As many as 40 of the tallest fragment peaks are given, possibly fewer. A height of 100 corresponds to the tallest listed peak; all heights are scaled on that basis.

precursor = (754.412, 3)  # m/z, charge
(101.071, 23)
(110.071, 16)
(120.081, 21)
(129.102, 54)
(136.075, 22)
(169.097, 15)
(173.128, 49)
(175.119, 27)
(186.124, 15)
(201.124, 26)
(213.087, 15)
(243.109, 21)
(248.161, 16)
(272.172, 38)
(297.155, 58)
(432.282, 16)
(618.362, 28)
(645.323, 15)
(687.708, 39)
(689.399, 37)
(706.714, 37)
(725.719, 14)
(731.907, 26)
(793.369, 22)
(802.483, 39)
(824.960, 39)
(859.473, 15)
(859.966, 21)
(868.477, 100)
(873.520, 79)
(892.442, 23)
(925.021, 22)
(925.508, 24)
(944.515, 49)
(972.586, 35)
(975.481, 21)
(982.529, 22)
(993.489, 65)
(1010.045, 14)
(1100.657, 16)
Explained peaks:
  873.520 y8
  993.489 b9
  297.155 internal PAQ
  129.102 y1-H2O
  173.128 a2
  687.708 y19^3
  802.483 y7
  689.399 y6
  972.586 y9
  618.362 y5
  201.124 b2
  892.442 b8
  101.071 imm Q
  136.075 imm Y
  975.481 b9-H2O
  248.161 y2
  432.282 y4
  1100.657 y10
  645.323 b12^2
Ranking:
* TVGDKYDITPAQVALAWAITK: secure, 99%
Modified residues: none | Elemental formula: C104H165N25O31 | Backbone bonds with an ion: 11 of 20 | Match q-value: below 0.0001 | Source protein: Aldo/keto reductase (Amuc_1807, B2UN14) | Location: 241-261

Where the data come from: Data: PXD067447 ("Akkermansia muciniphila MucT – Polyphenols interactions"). The sample was obtained from Akkermansia muciniphila ATCC BAA-835. Sample conditions: strain: MucT (ATCC BAA-835); material: cells; medium: basal medium; treatment: vehicle control; time: 21 h. The proteins underwent trypsin digestion. For these measurements the instrument was Orbitrap Exploris 480 and fragmentation was done by HCD.